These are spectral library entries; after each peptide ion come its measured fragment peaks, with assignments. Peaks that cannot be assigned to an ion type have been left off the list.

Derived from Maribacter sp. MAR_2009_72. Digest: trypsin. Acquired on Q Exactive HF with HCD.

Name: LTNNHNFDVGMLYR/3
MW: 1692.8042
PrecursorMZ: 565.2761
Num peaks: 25
120.0810 295 F immonium
136.0760 111 Y immonium
175.1192 250 y(1)
187.1441 213 a(2)
215.1391 149 b(2)
217.1363 62 int(ML-CO)
245.1299 41 int(ML)
252.1085 64 int(NH)
321.1585 74 y(2)-NH3
338.1830 127 y(2)
451.2666 252 y(3)
478.7149 59 b(8)(2+)
582.3094 163 y(4)
626.2964 88 y(10)(2+)
639.3279 999 y(5)
694.3249 56 b(6)
731.8268 64 y(12)-NH3(2+)
738.3956 332 y(6)
782.3548 72 y(13)-NH3(2+)
790.8719 88 y(13)(2+)
853.4287 167 y(7)
939.4021 75 b(8)-NH3
956.4199 191 b(8)
1000.4901 118 y(8)
1114.5358 196 y(9)
Estimated probability: 99%

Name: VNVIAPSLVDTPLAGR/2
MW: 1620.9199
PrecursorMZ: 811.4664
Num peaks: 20
175.1190 82 y(1)
185.1647 40 int(VI-CO)
186.1237 68 a(2)
213.1596 66 int(VI)
214.1186 542 b(2)
313.1870 436 b(3)
327.2029 87 int(NVI)
339.2036 44 int(PLAG)
426.2739 66 b(4)
497.3101 62 b(5)
513.3143 54 y(5)
563.3146 49 y(11)(2+)
614.3618 264 y(6)
729.3894 88 y(7)
828.4583 94 y(8)
1028.5762 67 y(10)
1107.6141 33 y(11)-H2O
1125.6260 999 y(11)
1196.6624 348 y(12)
1309.7467 136 y(13)
Estimated probability: 99%

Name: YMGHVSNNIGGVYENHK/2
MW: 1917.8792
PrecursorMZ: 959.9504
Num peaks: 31
167.0927 219 int(GH-CO)
195.0874 224 int(GH)
266.1601 131 y(2)-H2O
284.1715 221 y(2)
294.1557 136 int(GHV)
381.1886 133 y(3)-NH3
398.2141 228 y(3)
461.1948 555 a(4)
489.1912 753 b(4)
527.2551 252 y(4)
560.2639 442 a(5)
588.2565 877 b(5)
675.2930 164 b(6)
690.3181 237 y(5)
775.8773 103 y(14)-NH3(2+)
784.3820 208 y(14)(2+)
812.8928 301 y(15)(2+)
846.4060 114 y(7)
878.4057 105 y(16)(2+)
886.4070 172 y(8)-NH3
903.4212 740 y(8)
950.9446 210 precursor-H2O(2+)
951.4333 635 precursor-NH3(2+)
999.4305 158 b(9)-NH3
1227.5770 177 y(11)-NH3
1229.5773 275 b(12)
1244.5984 173 y(11)
1313.6239 169 y(12)-H2O
1314.6007 377 y(12)-NH3
1331.6315 999 y(12)
1430.6967 442 y(13)
Estimated probability: 99%

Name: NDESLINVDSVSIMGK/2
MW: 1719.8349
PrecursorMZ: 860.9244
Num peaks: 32
129.1024 570 y(1)-H2O
130.0865 126 y(1)-NH3
147.1129 257 y(1)
173.1287 114 int(SL-CO)
199.1806 149 int(LI-CO)
201.1236 155 int(SL)
202.0827 123 a(2)
204.1347 269 y(2)
213.0504 85 b(2)-NH3
227.1759 82 int(LI)
228.1347 117 int(IN)
230.0772 556 b(2)
245.0777 101 int(DE)
335.1748 390 y(3)
342.0930 119 b(3)-NH3
359.1194 369 b(3)
428.1404 431 b(4)-H2O
429.1317 107 b(4)-NH3
446.1506 279 b(4)
448.2603 178 y(4)
535.2928 406 y(5)
541.2227 252 b(5)-H2O
559.2361 138 b(5)
721.3943 234 y(7)
836.4163 487 y(8)
935.4837 279 y(9)
1032.5024 123 y(10)-NH3
1049.5284 999 y(10)
1162.6129 631 y(11)
1258.6652 156 y(12)-NH3
1275.6895 174 y(12)
1362.7456 227 y(13)
Estimated probability: 99%

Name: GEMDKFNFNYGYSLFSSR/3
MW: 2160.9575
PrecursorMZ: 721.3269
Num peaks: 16
159.0766 171 a(2)
175.1191 280 y(1)
187.0714 260 b(2)
349.1831 184 y(3)
496.2512 582 y(4)
609.3358 342 y(5)
696.3671 920 y(6)
822.3420 137 b(7)
859.4305 402 y(7)
898.4380 79 y(8)-H2O
916.4515 999 y(8)
969.4081 151 b(8)
1079.5151 265 y(9)
1083.4545 156 b(9)
1193.5553 100 y(10)
1286.5243 67 b(11)-NH3
Estimated probability: 99%

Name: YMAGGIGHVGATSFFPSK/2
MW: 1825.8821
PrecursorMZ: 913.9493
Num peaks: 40
129.1026 139 y(1)-H2O
130.0860 52 y(1)-NH3
136.0759 148 Y immonium
147.1128 128 y(1)
185.0917 58 int(PS)
186.0871 46 int(AGG)
234.1452 175 y(2)
267.1179 178 a(2)
295.1111 126 b(2)
313.1858 94 y(3)-H2O
331.1979 999 y(3)
478.2671 180 y(4)
565.2756 62 a(6)
589.2995 47 y(11)(2+)
593.2670 52 b(6)
617.8060 50 y(12)(2+)
712.3590 46 y(6)
731.3755 95 y(15)(2+)
759.3549 76 a(8)
766.8926 163 y(16)(2+)
787.3585 164 b(8)
813.4078 69 y(7)
832.4094 62 y(17)(2+)
858.4271 57 a(9)
886.4251 210 b(9)
905.4330 120 precursor-NH3(2+)
941.4703 351 y(9)
1014.4730 55 b(11)
1040.5396 167 y(10)
1177.5934 111 y(11)
1202.5853 95 b(13)
1234.6222 257 y(12)
1331.6047 94 b(14)-H2O
1347.7144 46 y(13)
1349.6304 135 b(14)
1461.7345 73 y(15)
1468.7094 116 a(15)
1478.6687 60 b(15)-H2O
1496.6967 370 b(15)
1532.7596 88 y(16)
Estimated probability: 99%